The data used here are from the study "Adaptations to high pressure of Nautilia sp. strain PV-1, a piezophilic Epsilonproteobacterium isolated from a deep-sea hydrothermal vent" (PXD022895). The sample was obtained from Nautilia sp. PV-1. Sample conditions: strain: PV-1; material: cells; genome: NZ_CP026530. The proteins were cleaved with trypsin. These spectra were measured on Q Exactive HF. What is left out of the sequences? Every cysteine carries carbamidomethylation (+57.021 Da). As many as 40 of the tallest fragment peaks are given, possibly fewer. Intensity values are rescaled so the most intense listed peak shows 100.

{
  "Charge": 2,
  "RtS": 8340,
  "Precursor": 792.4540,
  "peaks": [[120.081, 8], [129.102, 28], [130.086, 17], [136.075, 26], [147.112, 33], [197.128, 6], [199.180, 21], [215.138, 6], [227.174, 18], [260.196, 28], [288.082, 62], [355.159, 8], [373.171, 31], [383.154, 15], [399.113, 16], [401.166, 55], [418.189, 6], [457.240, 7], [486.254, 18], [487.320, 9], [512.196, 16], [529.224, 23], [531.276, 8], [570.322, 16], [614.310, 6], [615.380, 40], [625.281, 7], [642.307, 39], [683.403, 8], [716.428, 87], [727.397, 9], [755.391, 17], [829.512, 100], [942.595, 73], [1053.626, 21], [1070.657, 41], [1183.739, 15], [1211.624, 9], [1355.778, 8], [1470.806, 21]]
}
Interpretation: IDGDLQLLTGANILK, secure
Chemical formula: C70H122N18O23 | Monoisotopic mass: 1582.8930 Da | Explained intensity: 84% | Measured neutral mass: 1582.893 Da
Explained peaks: y1+ +K (147.11), y2+ +L (260.20), y4+ +NI (487.32), y6+ +GA (615.38), y7+ +T (716.43), y8+ +L (829.51), y9+ +L (942.60), y10+ +Q (1070.66), y11+ +L (1183.74), y13+ +GD (1355.78), y14+ +D (1470.81), b4+ (401.17), b6+ +LQ (642.31), b7+ +L (755.39), b12+ (1211.62), y1-H2O+ (129.10), y1-NH3+ (130.09), y10-NH3+ (1053.63), y14-NH3++ (727.40), b4-H2O+ (383.15), b6-NH3+ (625.28), a4+ (373.17), a6+ (614.31), int. LT-H2O (197.13), int. LL-CO (199.18), int. LT (215.14), int. LL (227.17), int. DGD (288.08)